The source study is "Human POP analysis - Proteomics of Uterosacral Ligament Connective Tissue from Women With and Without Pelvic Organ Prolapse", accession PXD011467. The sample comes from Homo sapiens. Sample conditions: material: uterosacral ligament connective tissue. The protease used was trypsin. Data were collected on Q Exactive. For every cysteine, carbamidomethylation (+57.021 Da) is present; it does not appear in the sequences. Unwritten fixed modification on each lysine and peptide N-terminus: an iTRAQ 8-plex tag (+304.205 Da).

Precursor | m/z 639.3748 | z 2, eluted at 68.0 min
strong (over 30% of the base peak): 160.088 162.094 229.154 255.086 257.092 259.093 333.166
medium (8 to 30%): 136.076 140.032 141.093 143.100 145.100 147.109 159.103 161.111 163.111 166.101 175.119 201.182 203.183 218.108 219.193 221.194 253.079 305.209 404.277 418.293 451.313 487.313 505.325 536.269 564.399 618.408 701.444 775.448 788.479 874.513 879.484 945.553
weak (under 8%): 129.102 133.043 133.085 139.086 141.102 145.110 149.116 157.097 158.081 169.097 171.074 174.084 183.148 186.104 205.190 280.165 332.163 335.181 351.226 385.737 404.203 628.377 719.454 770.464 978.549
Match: VTLTCVAPL, probability 0.99
Modifications: only the fixed ones
Chemical formula: C50[13C]7H100N13[15N]O16S
Calculated mass: 1276.7368 Da
Precursor mass error: -1.3 ppm
Share of listed intensity explained: 18%
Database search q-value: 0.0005
Species: Homo sapiens
Neutral mass: 1276.735 Da
Peptide ends: one end was not made by the enzyme
Stretches of unproven order: P8-L9
Fragment matches:
133.043: Imm-C(cam)
229.154: y2
305.209: cleaved tag
404.277: b1
487.313: b2-H2O
505.325: b2
618.408: b3
701.444: b4-H2O
719.454: b4
879.484: b5
978.549: b6